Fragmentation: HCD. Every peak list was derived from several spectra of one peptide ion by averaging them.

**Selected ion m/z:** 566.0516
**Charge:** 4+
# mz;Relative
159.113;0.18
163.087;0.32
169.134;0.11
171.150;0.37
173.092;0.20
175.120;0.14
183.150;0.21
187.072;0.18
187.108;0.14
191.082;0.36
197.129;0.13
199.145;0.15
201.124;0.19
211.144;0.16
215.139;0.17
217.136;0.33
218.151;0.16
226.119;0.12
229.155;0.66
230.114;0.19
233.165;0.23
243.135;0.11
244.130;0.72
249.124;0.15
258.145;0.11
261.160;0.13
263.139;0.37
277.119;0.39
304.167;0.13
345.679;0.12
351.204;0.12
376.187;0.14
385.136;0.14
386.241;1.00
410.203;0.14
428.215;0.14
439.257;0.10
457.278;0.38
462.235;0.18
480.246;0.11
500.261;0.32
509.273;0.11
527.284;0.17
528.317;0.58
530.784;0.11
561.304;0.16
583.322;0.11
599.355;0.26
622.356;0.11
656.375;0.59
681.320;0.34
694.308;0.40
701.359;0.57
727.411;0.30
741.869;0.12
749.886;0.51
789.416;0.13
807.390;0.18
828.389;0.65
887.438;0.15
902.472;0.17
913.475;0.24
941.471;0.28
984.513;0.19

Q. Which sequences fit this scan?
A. VSTGSLIMIFEVAGEAGAAAPAAK 0.99

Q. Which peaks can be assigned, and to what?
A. 159.113 a2; 187.108 b2; 201.124 y2-NH3; 218.151 y2; 258.145 internal-GSL; 376.187 internal-FEV; 386.241 y4; 457.278 y5; 527.284 b6-H2O; 528.317 y6; 599.355 y7; 656.375 y8; 727.411 y9; 789.416 b8; 913.475 y11; 984.513 y12